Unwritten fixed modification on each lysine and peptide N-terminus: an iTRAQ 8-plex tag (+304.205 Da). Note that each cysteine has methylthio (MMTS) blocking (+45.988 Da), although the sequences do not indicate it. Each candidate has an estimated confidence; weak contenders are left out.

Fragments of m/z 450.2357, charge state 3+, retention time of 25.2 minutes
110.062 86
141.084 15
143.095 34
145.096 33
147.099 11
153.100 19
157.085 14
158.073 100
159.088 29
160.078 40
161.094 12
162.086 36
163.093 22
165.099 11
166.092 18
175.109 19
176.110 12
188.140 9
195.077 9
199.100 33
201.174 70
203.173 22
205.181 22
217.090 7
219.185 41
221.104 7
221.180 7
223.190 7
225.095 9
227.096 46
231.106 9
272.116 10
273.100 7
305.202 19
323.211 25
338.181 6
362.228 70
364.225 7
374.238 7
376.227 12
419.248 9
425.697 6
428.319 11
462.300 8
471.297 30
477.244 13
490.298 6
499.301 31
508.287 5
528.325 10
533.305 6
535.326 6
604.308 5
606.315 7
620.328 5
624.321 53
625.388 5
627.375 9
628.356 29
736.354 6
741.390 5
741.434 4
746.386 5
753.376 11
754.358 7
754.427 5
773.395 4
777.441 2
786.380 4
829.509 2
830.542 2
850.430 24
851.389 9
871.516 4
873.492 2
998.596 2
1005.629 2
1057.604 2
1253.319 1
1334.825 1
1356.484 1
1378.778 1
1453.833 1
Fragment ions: y4 (477.244), y5 (624.321), b1 (362.228), b2 (499.301), a2 (471.297)
Peptide: GHPEFSTNR
How sure: 90%
Mods: only the fixed ones
Calculated mass: 1347.6838 Da
Error: +1.1 ppm
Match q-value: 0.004
Protein match: Ubiquitin carboxyl-terminal hydrolase 5 (USP5, P45974)
Location: 424-432
Organism: Homo sapiens
Precursor neutral mass: 1347.685 Da
Order taken from the database: P3-E4, S6-R9

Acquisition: The sample analysed here came from Homo sapiens. Sample details: strain: Calu-3; material: cells. The protease here was trypsin. Instrument | TripleTOF 5600.